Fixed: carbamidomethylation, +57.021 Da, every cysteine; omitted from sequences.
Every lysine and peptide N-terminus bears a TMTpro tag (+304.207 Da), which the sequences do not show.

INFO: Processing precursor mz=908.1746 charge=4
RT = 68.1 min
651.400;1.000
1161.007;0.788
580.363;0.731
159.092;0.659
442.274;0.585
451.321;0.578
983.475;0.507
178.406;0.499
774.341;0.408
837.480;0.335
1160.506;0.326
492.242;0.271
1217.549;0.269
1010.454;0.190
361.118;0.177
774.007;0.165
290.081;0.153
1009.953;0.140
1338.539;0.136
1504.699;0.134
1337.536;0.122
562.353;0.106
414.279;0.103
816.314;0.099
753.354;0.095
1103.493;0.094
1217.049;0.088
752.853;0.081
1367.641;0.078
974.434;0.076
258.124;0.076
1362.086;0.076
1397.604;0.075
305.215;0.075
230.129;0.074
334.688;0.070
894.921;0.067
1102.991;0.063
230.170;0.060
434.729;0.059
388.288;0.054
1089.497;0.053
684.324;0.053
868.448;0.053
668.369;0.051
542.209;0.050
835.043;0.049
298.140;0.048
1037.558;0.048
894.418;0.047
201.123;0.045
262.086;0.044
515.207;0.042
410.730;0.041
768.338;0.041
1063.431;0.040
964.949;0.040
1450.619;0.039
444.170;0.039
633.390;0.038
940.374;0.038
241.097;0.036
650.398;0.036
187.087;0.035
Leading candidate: HPEAEDPSAEHPWCAWDICEAWAEK (prob. 99%)
Chemical formula: C149[13C]14H231N37[15N]4O49S2
Mass error: +1.5 ppm
Bonds covered: 17 of 24
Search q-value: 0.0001
Protein's organism: Homo sapiens
Identified fragments: 159.092 [imm. W] | 230.129 [int AW-CO] | 258.124 [int AW] | 262.086 [int CE-CO] | 290.081 [int CE] | 298.140 [int PEA] | 305.215 [cleaved tag] | 334.688 [b3++] | 361.118 [int CEA] | 410.730 [y4-NH3++] | 414.279 [a1] | 434.729 [b5++] | 442.274 [b1] | 444.170 [int PWC] | 451.321 [y1] | 492.242 [b6++] | 515.207 [int PWCA] | 542.209 [int PEAED] | 562.353 [y2-H2O] | 580.363 [y2] | 633.390 [y3-H2O] | 651.400 [y3] | 668.369 [b3] | 684.324 [b10++] | 752.853 [b11++] | 753.354 [b11++ isotope] | 774.007 [b17+++] | 774.341 [b17+++ isotope] | 816.314 [int PWCAWD] | 837.480 [y4] | 868.448 [b5] | 894.418 [b13++] | 894.921 [b13++ isotope] | 974.434 [b14++] | 983.475 [b6] | 1009.953 [b15++] | 1010.454 [b15++ isotope] | 1037.558 [y6] | 1102.991 [b16++] | 1103.493 [b16++ isotope] | 1160.506 [b17++] | 1161.007 [b17++ isotope] | 1217.049 [b18++] | 1367.641 [b10] | 1504.699 [b11]

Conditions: Source organism: Homo sapiens. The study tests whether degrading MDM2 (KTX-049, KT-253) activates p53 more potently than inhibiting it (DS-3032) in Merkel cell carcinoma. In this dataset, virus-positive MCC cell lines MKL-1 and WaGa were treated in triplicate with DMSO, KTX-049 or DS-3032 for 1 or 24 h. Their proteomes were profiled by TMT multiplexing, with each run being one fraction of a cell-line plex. Protease for the digest: trypsin. The instrument was Orbitrap Fusion Lumos, and the fragmentation method was HCD.